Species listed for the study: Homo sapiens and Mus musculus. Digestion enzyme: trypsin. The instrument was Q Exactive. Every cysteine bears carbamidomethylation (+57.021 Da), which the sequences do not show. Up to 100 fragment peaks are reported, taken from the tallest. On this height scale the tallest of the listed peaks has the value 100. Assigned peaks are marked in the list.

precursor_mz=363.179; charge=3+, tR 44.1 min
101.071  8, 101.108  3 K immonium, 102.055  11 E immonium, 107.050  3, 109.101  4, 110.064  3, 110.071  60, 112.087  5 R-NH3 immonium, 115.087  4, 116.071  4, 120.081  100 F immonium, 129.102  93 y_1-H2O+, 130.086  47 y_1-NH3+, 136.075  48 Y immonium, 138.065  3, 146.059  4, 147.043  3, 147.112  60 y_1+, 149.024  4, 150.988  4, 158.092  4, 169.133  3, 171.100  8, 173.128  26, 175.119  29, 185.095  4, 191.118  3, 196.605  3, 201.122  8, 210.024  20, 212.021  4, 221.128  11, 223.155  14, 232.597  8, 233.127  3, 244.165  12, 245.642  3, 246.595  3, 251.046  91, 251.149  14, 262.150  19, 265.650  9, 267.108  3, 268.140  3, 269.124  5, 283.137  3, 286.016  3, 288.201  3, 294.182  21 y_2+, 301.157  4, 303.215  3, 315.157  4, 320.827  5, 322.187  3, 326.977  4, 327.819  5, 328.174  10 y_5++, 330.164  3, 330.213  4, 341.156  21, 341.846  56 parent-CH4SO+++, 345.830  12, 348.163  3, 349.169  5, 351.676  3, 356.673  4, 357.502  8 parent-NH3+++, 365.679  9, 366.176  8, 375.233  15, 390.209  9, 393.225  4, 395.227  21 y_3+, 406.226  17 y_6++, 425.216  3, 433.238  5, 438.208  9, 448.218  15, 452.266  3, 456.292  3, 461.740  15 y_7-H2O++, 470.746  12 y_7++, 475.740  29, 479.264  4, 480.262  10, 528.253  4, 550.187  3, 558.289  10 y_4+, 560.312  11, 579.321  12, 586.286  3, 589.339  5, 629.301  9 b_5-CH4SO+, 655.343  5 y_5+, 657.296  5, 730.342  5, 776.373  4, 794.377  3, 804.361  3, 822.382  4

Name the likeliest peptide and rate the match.
M(+15.99)ERPYTFK (confidence 0.99)

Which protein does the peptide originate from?
E3 ubiquitin-protein ligase NEDD4-like (NEDD4L, Q96PU5, Homo sapiens), residues 122 to 129 (shared; other genes: 2).

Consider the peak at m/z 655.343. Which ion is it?
m/z: 655.343 | Ion: y_5+ | Description: the last 5 residues (PYTFK), charge 1+